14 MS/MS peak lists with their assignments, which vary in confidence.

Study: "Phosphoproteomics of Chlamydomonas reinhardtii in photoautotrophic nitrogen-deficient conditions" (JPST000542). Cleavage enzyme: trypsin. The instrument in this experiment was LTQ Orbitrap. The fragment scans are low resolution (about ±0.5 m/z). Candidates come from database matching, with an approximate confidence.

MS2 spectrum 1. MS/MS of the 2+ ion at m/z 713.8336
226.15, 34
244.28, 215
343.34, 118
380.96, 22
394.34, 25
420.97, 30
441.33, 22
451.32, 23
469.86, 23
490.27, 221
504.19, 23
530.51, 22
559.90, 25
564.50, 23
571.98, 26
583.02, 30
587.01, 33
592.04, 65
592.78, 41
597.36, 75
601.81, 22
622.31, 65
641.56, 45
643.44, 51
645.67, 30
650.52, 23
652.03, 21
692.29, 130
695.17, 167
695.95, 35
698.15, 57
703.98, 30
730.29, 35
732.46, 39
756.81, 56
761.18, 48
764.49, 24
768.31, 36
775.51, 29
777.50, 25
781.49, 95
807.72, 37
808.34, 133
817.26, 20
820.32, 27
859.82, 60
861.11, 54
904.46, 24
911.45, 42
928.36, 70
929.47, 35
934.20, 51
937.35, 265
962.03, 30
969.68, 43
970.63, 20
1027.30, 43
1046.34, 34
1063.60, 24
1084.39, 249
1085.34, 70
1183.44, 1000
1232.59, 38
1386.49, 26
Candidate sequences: no reliable match

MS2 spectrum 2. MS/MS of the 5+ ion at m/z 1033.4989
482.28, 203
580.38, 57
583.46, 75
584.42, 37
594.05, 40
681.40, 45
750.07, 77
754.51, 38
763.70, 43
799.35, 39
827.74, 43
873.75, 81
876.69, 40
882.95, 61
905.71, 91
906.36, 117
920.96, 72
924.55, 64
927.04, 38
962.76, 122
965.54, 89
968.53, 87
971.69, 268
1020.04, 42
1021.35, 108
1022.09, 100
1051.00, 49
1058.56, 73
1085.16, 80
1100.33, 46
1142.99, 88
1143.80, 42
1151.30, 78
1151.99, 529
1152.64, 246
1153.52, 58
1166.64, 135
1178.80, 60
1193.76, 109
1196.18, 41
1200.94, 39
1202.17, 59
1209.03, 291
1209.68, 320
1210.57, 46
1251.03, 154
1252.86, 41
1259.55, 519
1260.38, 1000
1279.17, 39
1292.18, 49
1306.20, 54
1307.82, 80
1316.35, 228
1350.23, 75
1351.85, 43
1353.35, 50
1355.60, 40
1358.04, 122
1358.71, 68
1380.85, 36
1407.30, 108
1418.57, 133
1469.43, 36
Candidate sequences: unknown

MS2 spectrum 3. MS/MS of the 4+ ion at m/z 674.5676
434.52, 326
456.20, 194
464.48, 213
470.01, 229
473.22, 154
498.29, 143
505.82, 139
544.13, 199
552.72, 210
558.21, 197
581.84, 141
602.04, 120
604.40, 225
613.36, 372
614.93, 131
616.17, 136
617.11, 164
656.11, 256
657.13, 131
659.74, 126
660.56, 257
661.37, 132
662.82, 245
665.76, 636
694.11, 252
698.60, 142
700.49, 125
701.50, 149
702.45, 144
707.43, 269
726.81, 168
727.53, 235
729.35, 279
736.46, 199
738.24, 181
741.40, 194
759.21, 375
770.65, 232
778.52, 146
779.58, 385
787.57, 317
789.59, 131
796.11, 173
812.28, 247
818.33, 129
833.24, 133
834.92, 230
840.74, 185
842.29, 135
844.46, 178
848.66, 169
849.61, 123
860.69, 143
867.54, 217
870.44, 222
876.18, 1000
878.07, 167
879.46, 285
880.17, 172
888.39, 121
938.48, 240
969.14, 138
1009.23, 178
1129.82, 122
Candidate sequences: unassigned

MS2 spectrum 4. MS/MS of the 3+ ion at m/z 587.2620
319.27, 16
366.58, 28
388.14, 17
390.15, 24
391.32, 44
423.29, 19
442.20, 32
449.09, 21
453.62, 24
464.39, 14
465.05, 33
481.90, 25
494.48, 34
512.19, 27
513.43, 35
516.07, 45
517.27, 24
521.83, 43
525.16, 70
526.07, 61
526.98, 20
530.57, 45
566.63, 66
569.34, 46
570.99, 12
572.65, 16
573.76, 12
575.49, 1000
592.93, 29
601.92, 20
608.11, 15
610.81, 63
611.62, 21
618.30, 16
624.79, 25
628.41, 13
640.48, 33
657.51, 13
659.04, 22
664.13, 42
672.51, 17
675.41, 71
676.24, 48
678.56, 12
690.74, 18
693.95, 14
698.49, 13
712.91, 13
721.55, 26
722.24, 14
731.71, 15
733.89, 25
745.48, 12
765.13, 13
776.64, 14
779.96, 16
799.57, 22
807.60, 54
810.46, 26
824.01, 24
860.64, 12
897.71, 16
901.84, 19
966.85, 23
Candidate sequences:
  S(ph)TASIAGNDSTGDLAATK, probability 0.35
  ST(ph)ASIAGNDSTGDLAATK, probability 0.25
  STAS(ph)IAGNDSTGDLAATK, probability 0.25
Too few site-determining ions to place the modification firmly.
Peak identities (top candidate): 575.49 -> y12++; 675.41 -> y7+; 610.81 -> y13++; 442.20 -> b5-H3PO4+; 390.15 -> y4+

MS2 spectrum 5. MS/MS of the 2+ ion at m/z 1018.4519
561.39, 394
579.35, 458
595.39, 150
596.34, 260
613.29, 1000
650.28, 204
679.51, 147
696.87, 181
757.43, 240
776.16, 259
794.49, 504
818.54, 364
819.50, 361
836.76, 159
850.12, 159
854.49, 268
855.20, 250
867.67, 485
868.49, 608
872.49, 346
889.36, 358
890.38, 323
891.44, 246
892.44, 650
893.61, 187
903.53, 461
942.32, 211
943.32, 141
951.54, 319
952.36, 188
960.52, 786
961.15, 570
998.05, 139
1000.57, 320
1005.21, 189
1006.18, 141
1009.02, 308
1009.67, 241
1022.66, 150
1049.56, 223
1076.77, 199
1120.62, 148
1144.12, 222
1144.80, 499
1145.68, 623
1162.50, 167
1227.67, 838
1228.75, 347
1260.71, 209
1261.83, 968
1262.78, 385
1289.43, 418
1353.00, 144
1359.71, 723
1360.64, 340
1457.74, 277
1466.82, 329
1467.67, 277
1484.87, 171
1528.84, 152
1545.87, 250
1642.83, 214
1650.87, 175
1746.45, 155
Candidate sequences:
  GPPAAGGAPAAAAALT(ph)PTGS(ph)GGR, probability 0.50
  GPPAAGGAPAAAAALT(ph)PT(ph)GSGGR, probability 0.45
Too few site-determining ions to place the modification firmly.
Peak identities (top candidate): 613.29 -> y7-H3PO4+; 1227.67 -> b16-H3PO4+; 960.52 -> b13+; 1359.71 -> y15-H3PO4+; 892.44 -> y8+; 794.49 -> y8-H3PO4+; 1144.80 -> b15+; 579.35 -> b8+; 1289.43 -> y13+; 818.54 -> b11+; 889.36 -> b12+; 1228.75 -> b16-H3PO4+ M+1; 1360.64 -> y14+; 1457.74 -> y15+; 596.34 -> y6-H2O+ or y13-H3PO4++; 1009.67 -> precursor-H2O++; 1049.56 -> y11-H3PO4+; 1642.83 -> y18+; 1005.21 -> y9+; 893.61 -> y8+ M+1; 1528.84 -> y16+; 1120.62 -> y12-H3PO4+; 1006.18 -> y9+ M+1

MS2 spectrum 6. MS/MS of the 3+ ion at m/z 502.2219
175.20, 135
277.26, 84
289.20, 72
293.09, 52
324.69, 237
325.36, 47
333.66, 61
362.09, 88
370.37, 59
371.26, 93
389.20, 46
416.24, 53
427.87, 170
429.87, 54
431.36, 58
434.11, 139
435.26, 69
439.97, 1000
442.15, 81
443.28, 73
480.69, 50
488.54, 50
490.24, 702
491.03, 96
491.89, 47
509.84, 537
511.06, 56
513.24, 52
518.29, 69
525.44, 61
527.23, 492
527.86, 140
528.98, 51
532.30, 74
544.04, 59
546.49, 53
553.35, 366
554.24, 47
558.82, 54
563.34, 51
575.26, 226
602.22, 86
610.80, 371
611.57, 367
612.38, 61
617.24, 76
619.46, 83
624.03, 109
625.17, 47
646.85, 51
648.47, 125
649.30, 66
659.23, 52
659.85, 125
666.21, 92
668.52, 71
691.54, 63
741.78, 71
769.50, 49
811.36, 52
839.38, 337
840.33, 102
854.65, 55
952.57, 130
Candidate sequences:
  APAMAST(ph)ELTYNR, probability 0.65
  APAMAS(ph)TELTYNR, probability 0.30
Too few site-determining ions to place the modification firmly.
Peak identities (top candidate): 439.97 -> y7-H3PO4++; 527.23 -> b10++; 553.35 -> y4+; 839.38 -> b8+; 427.87 -> b9-H3PO4++; 175.20 -> y1+; 952.57 -> b9+; 648.47 -> y5-H2O+; 659.85 -> y11-H2O++; 840.33 -> b8+ M+1; 371.26 -> b4+; 666.21 -> b12++; 277.26 -> y4++; 442.15 -> b5+; 532.30 -> y8++; 289.20 -> y2+; 668.52 -> y12-H3PO4++; 649.30 -> y5-H2O+ M+1; 554.24 -> y4+ M+1

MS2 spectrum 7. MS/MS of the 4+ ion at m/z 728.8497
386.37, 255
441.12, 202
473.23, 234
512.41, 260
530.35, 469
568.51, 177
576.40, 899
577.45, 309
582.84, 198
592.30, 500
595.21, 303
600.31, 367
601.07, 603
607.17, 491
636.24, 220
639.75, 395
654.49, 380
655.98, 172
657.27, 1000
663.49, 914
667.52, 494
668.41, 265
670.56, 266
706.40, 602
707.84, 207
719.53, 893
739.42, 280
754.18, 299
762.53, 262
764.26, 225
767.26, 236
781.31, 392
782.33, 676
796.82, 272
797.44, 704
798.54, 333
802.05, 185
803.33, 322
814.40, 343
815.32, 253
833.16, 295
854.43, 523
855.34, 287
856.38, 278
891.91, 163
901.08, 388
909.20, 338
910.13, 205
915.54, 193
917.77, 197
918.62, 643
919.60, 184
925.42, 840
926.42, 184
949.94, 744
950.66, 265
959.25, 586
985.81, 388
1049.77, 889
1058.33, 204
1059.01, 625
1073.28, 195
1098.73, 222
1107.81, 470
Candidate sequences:
  AVDLADLVGAAPAELT(ph)AASSKLS(ph)AGSGPGR, probability 0.30
  AVDLADLVGAAPAELT(ph)AASS(ph)KLSAGSGPGR, probability 0.20
  AVDLADLVGAAPAELT(ph)AAS(ph)SKLSAGSGPGR, probability 0.15
  AVDLADLVGAAPAELTAAS(ph)SKLS(ph)AGSGPGR, probability 0.10
  something else, probability 0.25
Too few site-determining ions to place the modification firmly.
Peak identities (top candidate): 663.49 -> y20+++ or y14++; 925.42 -> b10+; 797.44 -> b8+; 601.07 -> y7+; 959.25 -> y19++; 854.43 -> b9+; 1107.81 -> b23-H3PO4++ or y23++; 530.35 -> y6+; 639.75 -> y19+++; 909.20 -> b19++; 798.54 -> b8+ M+1; 754.18 -> y15++; 855.34 -> b9+ M+1; 386.37 -> y4+; 473.23 -> y5+; 1058.33 -> y22++; 441.12 -> y9++; 1073.28 -> b22++; 926.42 -> b10+ M+1

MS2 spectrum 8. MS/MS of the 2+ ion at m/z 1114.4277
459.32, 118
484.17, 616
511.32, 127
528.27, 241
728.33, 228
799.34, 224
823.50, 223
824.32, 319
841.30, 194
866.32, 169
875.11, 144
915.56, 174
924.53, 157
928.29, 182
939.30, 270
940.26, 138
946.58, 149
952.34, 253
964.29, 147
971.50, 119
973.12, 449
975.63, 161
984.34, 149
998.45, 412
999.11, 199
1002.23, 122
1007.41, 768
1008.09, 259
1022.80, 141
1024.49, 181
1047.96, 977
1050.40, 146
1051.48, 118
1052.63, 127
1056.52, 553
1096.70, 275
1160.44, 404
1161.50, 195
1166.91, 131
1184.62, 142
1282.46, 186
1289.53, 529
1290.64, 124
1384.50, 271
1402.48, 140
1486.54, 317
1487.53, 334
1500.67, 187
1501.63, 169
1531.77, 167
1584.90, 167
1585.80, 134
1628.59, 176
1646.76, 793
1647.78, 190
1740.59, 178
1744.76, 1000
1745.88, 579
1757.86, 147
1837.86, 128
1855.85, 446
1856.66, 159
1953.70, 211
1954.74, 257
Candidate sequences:
  SPVAEPFAM(ox)DVES(ph)QSS(ph)DGAK, probability 0.50
  SPVAEPFAM(ox)DVES(ph)QS(ph)SDGAK, probability 0.30
  SPVAEPFAM(ox)DVESQS(ph)S(ph)DGAK, probability 0.15
Too few site-determining ions to place the modification firmly.
Peak identities (top candidate): 1744.76 -> y15+; 484.17 -> b5+; 1745.88 -> y15+ M+1; 1289.53 -> b12+; 973.12 -> y17++; 1160.44 -> b11+; 1487.53 -> b14-H3PO4+ M+1; 824.32 -> y14++; 1486.54 -> b14-H3PO4+; 939.30 -> y8+; 1954.74 -> b17+ M+1; 728.33 -> b7+; 799.34 -> b8+; 1953.70 -> b17+; 1161.50 -> b11+ M+1; 841.30 -> y8-H3PO4+; 1282.46 -> y11+; 928.29 -> b9-H2O+ or y16-H2O++; 1740.59 -> b16-H3PO4+; 1022.80 -> y18++; 1402.48 -> y13-H3PO4+; 940.26 -> y8+ M+1; 1290.64 -> b12+ M+1; 459.32 -> y5-H3PO4+

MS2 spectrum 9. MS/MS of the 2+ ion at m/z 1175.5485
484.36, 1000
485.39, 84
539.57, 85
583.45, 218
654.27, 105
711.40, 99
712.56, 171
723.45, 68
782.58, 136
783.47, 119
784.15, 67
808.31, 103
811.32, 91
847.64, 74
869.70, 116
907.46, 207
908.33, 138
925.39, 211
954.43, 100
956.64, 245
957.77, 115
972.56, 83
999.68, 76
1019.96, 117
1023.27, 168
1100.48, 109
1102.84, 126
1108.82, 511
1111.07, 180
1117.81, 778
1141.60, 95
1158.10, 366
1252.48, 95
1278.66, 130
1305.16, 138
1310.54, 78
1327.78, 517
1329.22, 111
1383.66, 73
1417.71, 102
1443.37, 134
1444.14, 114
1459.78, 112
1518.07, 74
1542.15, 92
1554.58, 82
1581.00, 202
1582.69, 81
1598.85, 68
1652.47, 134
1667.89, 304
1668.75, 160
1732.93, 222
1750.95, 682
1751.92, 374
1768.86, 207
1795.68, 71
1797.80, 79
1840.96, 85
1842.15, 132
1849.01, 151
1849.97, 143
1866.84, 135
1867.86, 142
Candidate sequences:
  VPLEAGSS(ph)SDGEGQSSAQVPVLR, probability 0.55
  VPLEAGSSS(ph)DGEGQSSAQVPVLR, probability 0.30
  VPLEAGS(ph)SSDGEGQSSAQVPVLR, probability 0.10
Too few site-determining ions to place the modification firmly.
Peak identities (top candidate): 484.36 -> y4+; 1327.78 -> y13+; 956.64 -> y9+; 583.45 -> y5+; 925.39 -> b10-H3PO4+; 1768.86 -> b19-H3PO4+; 907.46 -> y19-H3PO4++; 1867.86 -> b19+ M+1; 782.58 -> y7+; 1866.84 -> b19+; 869.70 -> y8+; 957.77 -> y9+ M+1; 654.27 -> b7+; 711.40 -> y6+; 1141.60 -> y11+; 1840.96 -> y18+; 485.39 -> y4+ M+1; 1383.66 -> b15-H3PO4+; 1598.85 -> y16-H3PO4+; 723.45 -> b8-H3PO4+

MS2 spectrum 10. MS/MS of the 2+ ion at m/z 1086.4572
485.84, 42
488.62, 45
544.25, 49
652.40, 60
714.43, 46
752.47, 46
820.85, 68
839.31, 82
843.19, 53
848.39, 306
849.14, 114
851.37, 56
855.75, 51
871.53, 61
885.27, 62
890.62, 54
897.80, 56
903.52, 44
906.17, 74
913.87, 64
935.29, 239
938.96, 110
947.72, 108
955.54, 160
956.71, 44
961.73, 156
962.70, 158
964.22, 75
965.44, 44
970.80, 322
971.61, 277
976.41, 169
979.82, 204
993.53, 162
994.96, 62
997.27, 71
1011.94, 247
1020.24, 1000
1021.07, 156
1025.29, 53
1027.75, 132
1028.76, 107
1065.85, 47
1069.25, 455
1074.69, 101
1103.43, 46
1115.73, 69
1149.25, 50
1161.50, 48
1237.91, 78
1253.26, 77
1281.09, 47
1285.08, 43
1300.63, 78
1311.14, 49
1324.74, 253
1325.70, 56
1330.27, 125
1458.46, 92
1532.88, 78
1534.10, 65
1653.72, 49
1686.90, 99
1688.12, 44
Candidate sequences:
  TM(ox)RTM(ox)DS(ph)PAGGLQLDGNQAP, probability 0.45
  TM(ox)RT(ph)M(ox)DSPAGGLQLDGNQAP, probability 0.30
  T(ph)M(ox)RTM(ox)DSPAGGLQLDGNQAP, probability 0.10
Too few site-determining ions to place the modification firmly.
Peak identities (top candidate): 1069.25 -> y11+; 935.29 -> b7+; 979.82 -> b19-H3PO4++; 993.53 -> b18++; 955.54 -> y9+; 962.70 -> y18++; 1330.27 -> b12+; 1458.46 -> b13+; 714.43 -> y7+; 1103.43 -> b9+; 956.71 -> y9+ M+1

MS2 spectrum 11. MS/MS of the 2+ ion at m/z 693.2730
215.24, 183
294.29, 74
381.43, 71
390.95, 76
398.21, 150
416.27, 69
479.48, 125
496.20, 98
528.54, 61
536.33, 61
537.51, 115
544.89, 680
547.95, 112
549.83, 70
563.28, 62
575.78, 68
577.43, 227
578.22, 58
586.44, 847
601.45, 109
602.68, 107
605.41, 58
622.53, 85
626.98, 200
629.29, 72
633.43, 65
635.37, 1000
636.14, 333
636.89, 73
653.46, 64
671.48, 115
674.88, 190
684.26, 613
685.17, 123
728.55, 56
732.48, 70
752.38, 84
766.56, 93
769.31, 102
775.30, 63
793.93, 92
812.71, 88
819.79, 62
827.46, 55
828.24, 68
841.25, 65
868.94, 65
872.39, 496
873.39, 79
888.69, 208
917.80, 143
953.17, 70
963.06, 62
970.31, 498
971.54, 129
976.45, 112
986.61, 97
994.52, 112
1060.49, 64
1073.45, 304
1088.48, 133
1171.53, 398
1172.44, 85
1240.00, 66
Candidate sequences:
  TLSNPTGS(ph)S(ph)SFK, probability 0.35
  TLSNPTGS(ph)SS(ph)FK, probability 0.30
  TLSNPT(ph)GSS(ph)SFK, probability 0.10
  TLSNPT(ph)GSSS(ph)FK, probability 0.10
  something else, probability 0.15
Too few site-determining ions to place the modification firmly.
Peak identities (top candidate): 586.44 -> y10++; 684.26 -> precursor-H2O++; 970.31 -> y8+; 872.39 -> y8-H3PO4+; 1171.53 -> y10+; 1073.45 -> y10-H3PO4+; 577.43 -> y10-H2O++; 215.24 -> b2+; 398.21 -> b4-H2O+; 537.51 -> y10-H3PO4++; 671.48 -> b7+; 994.52 -> b10-H3PO4+; 496.20 -> b5-NH3+; 986.61 -> y9-H3PO4+; 1172.44 -> y10+ M+1; 294.29 -> y2+; 381.43 -> y3+; 416.27 -> b4+; 653.46 -> b7-H2O+; 775.30 -> y7-H3PO4+

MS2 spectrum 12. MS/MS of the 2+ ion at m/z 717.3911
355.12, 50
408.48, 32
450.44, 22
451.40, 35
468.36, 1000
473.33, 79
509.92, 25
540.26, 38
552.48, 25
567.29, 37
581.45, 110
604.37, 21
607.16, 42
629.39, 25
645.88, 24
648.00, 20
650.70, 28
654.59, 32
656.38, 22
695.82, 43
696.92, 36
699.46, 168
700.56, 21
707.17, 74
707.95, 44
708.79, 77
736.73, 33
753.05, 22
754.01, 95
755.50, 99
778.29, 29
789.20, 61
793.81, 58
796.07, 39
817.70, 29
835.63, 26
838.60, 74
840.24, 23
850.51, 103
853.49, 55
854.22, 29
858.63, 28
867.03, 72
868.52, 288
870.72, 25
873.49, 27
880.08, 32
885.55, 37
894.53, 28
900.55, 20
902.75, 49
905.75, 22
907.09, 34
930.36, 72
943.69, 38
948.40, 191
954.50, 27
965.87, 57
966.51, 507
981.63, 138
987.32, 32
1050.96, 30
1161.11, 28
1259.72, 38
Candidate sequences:
  S(ph)VSVSTIVIPPVR, probability 0.55
  SVS(ph)VSTIVIPPVR, probability 0.40
Too few site-determining ions to place the modification firmly.
Peak identities (top candidate): 468.36 -> y4+; 966.51 -> b9+; 868.52 -> b9-H3PO4+; 948.40 -> b9-H2O+; 981.63 -> y9+; 581.45 -> y5+; 755.50 -> b8-H3PO4+; 853.49 -> b8+; 355.12 -> b4-H3PO4+; 540.26 -> b5+; 1259.72 -> b12+; 451.40 -> y4-NH3+; 450.44 -> y4-H2O+; 656.38 -> b7-H3PO4+

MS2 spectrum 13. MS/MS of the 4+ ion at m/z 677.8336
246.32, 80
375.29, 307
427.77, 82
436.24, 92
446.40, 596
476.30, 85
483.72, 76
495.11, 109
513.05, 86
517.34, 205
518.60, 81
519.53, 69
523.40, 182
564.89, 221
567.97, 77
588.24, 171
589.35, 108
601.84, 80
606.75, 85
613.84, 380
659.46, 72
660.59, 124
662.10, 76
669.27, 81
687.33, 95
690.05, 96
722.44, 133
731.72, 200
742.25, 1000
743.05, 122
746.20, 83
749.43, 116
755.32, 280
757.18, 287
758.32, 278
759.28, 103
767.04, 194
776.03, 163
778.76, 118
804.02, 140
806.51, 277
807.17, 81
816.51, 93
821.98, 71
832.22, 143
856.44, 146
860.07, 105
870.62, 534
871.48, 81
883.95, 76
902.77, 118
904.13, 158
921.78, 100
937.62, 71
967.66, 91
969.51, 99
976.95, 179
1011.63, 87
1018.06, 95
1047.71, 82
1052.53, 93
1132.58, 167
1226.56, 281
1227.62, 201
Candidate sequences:
  S(ph)LTTSGSAALQEPGAVLSAAEVAAAEAR, probability 0.25
  SLTTS(ph)GSAALQEPGAVLSAAEVAAAEAR, probability 0.20
  SLTTSGS(ph)AALQEPGAVLSAAEVAAAEAR, probability 0.15
  SLTT(ph)SGSAALQEPGAVLSAAEVAAAEAR, probability 0.15
  something else, probability 0.25
Too few site-determining ions to place the modification firmly.
Peak identities (top candidate): 742.25 -> y16++; 446.40 -> y4+; 870.62 -> y18++; 613.84 -> b12++; 375.29 -> y3+; 1226.56 -> b12+; 806.51 -> y17++; 517.34 -> y5+; 1227.62 -> b12+ M+1; 767.04 -> b16-H2O++; 523.40 -> y11++; 588.24 -> y6+; 776.03 -> b16++; 856.44 -> b9+; 969.51 -> b10+; 687.33 -> y7+ or b8-H3PO4+; 816.51 -> y8+; 1011.63 -> b21++; 1047.71 -> b23-H3PO4++; 246.32 -> y2+

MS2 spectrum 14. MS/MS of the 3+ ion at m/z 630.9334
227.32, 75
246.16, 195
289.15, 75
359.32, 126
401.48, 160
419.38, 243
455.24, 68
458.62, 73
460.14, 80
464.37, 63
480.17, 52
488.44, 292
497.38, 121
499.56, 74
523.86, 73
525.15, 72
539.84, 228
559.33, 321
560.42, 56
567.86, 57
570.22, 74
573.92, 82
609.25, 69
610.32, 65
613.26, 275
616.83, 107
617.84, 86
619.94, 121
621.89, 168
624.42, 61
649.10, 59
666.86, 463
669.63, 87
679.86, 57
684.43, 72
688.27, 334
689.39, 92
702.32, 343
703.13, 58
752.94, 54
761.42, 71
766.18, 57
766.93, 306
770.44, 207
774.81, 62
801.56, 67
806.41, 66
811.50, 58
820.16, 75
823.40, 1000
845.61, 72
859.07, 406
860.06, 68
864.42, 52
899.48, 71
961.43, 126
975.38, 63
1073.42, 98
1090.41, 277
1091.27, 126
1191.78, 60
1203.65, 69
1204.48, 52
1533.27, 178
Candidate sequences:
  DLSAM(ox)S(ph)MEELEAELAR, probability 0.50
  DLS(ph)AM(ox)SMEELEAELAR, probability 0.25
  DLSAMS(ph)M(ox)EELEAELAR, probability 0.25
Too few site-determining ions to place the modification firmly.
Peak identities (top candidate): 823.40 -> b14++; 666.86 -> b11++; 859.07 -> b15++; 702.32 -> b12++; 688.27 -> y6+; 559.33 -> y5+; 766.93 -> b13++; 488.44 -> y4+; 1090.41 -> b9+; 246.16 -> y2+; 401.48 -> y7++; 1091.27 -> b9+ M+1; 961.43 -> b8+; 359.32 -> y3+; 689.39 -> y6+ M+1; 1203.65 -> b10+; 801.56 -> y7+; 560.42 -> y5+ M+1; 752.94 -> y12++; 1204.48 -> b10+ M+1